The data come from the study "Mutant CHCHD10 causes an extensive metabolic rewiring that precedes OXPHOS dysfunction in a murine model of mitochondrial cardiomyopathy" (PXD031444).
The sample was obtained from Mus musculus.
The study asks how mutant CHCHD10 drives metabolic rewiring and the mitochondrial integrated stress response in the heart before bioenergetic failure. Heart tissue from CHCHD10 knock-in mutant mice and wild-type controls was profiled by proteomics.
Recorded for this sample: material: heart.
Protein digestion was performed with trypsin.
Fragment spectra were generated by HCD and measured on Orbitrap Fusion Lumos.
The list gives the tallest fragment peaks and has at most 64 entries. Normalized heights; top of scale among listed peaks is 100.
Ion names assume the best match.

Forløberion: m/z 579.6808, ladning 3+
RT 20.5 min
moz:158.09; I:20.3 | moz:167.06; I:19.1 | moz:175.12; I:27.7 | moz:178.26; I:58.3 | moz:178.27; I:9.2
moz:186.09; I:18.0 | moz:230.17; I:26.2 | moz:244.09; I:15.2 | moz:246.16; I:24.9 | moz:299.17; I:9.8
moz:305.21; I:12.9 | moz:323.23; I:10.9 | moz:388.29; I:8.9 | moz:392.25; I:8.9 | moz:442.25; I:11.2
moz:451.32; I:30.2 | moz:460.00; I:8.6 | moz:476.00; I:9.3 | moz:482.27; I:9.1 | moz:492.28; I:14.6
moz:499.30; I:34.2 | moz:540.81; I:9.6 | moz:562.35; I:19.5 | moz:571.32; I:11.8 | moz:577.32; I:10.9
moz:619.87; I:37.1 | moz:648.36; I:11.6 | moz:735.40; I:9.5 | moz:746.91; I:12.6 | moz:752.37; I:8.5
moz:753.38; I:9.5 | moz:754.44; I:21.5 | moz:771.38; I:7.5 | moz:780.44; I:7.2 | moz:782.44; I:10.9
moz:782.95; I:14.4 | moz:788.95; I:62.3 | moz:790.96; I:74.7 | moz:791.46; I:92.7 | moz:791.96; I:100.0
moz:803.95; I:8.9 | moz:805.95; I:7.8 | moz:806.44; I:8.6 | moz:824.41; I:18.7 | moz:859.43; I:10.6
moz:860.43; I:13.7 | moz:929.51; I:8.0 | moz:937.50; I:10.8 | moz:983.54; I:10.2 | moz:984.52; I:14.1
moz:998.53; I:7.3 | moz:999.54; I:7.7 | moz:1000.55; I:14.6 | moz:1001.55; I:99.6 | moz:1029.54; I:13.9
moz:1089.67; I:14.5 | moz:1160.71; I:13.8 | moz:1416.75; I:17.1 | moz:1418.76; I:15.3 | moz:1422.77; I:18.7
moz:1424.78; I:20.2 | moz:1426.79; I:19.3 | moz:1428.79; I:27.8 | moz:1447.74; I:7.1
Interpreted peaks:
y1 175.12
y4 499.30
y7 1089.67
y8 1160.71
b1 392.25
b3 577.32
b4 648.36
b5 735.40
b6 806.44
b7 2+ 619.87
y1-NH3 158.09
y4-NH3 482.27
whole tag 305.21
Call: (+304.21)-SGQASAK(+304.21)PNLR
Confidence in the match: 99%
PTMs: a TMTpro tag on the N-terminus and a TMTpro tag on K7; Theoretical neutral mass: 1736.0190 Da; Error: +0.9 ppm; Backbone bonds with an ion: 7 of 10; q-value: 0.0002; Protein match: Peroxisomal bifunctional enzyme (Ehhadh, Q9DBM2); Residues: 349-359; Protein's organism: Mus musculus; Neutral mass: 1736.021 Da; Order not fixed by the main ion series: G2-Q3, P8-L10